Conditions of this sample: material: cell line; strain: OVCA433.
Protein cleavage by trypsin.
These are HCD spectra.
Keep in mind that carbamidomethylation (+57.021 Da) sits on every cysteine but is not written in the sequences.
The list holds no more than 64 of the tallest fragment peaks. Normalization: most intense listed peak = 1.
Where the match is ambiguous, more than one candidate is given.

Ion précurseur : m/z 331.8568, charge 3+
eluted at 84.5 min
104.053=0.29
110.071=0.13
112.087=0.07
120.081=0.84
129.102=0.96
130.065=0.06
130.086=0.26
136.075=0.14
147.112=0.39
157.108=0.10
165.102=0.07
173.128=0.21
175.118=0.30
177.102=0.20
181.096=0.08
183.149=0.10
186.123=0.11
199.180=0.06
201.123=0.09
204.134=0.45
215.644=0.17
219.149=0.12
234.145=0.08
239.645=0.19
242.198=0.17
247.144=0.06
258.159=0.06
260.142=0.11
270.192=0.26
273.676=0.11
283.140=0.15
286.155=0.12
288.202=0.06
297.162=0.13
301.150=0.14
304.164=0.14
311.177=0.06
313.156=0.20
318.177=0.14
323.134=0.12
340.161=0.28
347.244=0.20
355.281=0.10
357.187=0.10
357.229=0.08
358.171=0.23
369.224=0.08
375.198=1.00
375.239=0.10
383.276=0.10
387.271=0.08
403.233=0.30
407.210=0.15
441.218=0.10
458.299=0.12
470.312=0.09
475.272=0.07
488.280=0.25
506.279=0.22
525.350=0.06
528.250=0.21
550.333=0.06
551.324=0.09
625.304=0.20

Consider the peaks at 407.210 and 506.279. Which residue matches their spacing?
Observed difference: 99.069. Matching residue: valine (V). Residue mass: 99.068.

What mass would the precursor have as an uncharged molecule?
Neutral mass: 992.549 Da; formula: (m/z − 1.00728) × 3.

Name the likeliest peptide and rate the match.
{"MKFVIGNGK": "secure, 99%"}

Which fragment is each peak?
[(375.198, "y4"), (129.102, "y1-H2O"), (120.081, "Imm-F"), (204.134, "y2"), (147.112, "y1"), (104.053, "Imm-M"), (130.086, "y1-NH3"), (488.280, "y5"), (358.171, "y4-NH3"), (506.279, "b4"), (407.210, "b3"), (301.150, "y3-NH3"), (318.177, "y3"), (260.142, "b2"), (186.123, "y2-H2O"), (357.187, "y4-H2O"), (375.239, "internal KFV")]